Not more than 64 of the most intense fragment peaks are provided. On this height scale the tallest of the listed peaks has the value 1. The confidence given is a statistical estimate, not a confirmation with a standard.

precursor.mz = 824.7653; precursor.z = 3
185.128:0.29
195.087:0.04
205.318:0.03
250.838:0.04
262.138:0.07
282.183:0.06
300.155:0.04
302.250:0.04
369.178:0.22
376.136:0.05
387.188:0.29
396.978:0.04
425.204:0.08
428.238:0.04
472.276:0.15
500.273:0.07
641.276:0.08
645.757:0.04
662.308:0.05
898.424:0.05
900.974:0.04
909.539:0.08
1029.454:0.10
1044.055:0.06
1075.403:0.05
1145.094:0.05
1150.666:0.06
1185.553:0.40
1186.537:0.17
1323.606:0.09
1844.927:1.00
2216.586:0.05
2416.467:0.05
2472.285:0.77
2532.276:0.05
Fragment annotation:
185.128  b(2)
195.087  internal HG
262.138  y(2)
282.183  internal PAI
300.155  b(3)
369.178  b(4)-H2O
387.188  b(4)
425.204  y(3)
472.276  a(5)
500.273  b(5)
641.276  y(5)
898.424  y(7)
909.539  b(9)
1029.454  y(8)
1150.666  b(11)
1185.553  y(10)
1844.927  y(16)
2472.285  p
Suggested sequence: IADSLKPAILQHGVMKESEYDK (99%)
PTMs: none | Elemental formula: C109H178N28O35S | Theoretical neutral mass: 2471.2730 Da | Mass error: +0.4 ppm | Matched intensity: 80% | Cleavages seen: 13 of 21 | Protein: Putative methyltransferase (NVIE_026460, A0A060HP86) | Residues whose order the peaks leave open: I1-A2, P7-I9, L10-Q11, G13-V14, K16-E17, S18-E19, D21-K22

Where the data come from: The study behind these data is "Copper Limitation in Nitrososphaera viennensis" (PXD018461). Species of origin: Nitrososphaera viennensis EN76. Recorded for this sample: strain: EN76; material: cells; treatment: copper limitation (TETA chelator); time: 13 days; extract: TRIzol protein extract. Proteins were digested with trypsin. These spectra were measured on Q Exactive Plus. Fragments with a clear isotope pattern were recalculated as singly charged ions.